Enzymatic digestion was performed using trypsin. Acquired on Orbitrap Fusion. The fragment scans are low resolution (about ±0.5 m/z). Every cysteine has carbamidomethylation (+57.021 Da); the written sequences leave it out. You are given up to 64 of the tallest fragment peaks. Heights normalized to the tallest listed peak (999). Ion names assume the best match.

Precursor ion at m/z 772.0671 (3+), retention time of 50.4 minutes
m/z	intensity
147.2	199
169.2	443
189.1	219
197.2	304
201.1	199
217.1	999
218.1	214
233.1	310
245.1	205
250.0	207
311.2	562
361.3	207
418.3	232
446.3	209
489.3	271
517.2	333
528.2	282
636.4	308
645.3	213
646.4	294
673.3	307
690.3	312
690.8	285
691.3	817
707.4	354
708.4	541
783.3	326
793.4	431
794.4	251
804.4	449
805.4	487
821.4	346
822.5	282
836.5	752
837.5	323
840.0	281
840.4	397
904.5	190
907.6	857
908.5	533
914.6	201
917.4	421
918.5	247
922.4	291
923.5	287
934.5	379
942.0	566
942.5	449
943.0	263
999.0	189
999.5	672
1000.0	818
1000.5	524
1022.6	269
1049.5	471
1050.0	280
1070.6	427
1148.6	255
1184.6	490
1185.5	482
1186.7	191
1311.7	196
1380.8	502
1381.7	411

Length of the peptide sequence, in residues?
The peptide has 20 residues.

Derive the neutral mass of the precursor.
Neutral mass = 3 × (m/z − 1.00728) = 2313.179 Da.

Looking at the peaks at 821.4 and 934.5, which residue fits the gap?
It works out to 113.1, which fits leucine or isoleucine (L/I) (residue mass 113.1).

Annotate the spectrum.
147.2 → y1
217.1 → a2
245.1 → b2
361.3 → y3
489.3 → y4
636.4 → y5
690.8 → y12(2+)
707.4 → y6
708.4 → b6
821.4 → b7
836.5 → y7
837.5 → y7 M+1
904.5 → b16-H2O(2+)
907.6 → y8
908.5 → y8 M+1
934.5 → b8
1070.6 → y9
1184.6 → y10
1380.8 → y12
1381.7 → y12 M+1

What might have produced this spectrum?
MLYDNALIPVNYAEAFQITK
Conf.: very strong, 99%
Alternatives: none found

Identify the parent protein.
Spermatogenesis-associated protein 20-like TRX domain-containing protein (Nmar_1191, A9A5T2), residues 267 to 286.

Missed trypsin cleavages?
It has none.

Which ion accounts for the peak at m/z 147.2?
The ion y1 accounts for m/z 147.2: the last residue (K), charge 1+.

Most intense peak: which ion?
mz=217.1; ion=a2; description=the first 2 residues (ML), charge 1+, minus CO